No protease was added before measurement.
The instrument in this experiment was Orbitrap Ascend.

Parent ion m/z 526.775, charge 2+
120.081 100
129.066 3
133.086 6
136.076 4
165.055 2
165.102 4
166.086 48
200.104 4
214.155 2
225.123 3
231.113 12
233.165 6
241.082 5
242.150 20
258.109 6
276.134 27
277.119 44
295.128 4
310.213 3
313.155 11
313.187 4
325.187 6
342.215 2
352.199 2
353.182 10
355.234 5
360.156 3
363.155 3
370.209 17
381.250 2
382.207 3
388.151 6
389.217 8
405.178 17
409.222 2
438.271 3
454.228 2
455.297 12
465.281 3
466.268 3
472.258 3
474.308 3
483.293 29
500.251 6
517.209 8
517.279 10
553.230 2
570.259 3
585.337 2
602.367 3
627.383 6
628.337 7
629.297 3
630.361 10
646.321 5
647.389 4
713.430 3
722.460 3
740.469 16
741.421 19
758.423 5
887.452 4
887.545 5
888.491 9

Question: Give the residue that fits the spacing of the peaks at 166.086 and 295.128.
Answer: The difference is 129.042, which corresponds to glutamate (E), residue mass 129.043.

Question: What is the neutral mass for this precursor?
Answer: The calculation (m/z − 1.00728) × 2 returns 1051.535 Da.

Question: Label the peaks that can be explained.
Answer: y1 = 166.086, y2 = 295.128, y4 = 570.259, b2 = 242.150, b3 = 313.187, b4 = 370.209, b5 = 483.293, b6 = 630.361, b7 = 758.423, y2-H2O = 277.119, y3-H2O = 405.178, y4-NH3 = 553.230, b2-NH3 = 225.123, b4-H2O = 352.199, b4-NH3 = 353.182, b5-H2O = 465.281, b5-NH3 = 466.268, a2 = 214.155, a4 = 342.215, a5 = 455.297, a6 = 602.367, AG internal = 129.066, QA internal = 200.104, QE internal = 258.109, FQ internal = 276.134, IFQ internal = 389.217, immonium F = 120.081

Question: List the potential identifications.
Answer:
1. IQAGIFQEF	very strong, 99%

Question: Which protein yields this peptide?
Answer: Cell cycle checkpoint protein RAD1 (RAD1, O60671), residues 65 to 73.

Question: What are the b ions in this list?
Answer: b2, b3, b4, b5, b6 and b7.

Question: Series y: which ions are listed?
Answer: y1, y2 and y4.

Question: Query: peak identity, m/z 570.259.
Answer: The peak at m/z 570.259 is the ion y4, which here means the last 4 residues (FQEF), charge 1+.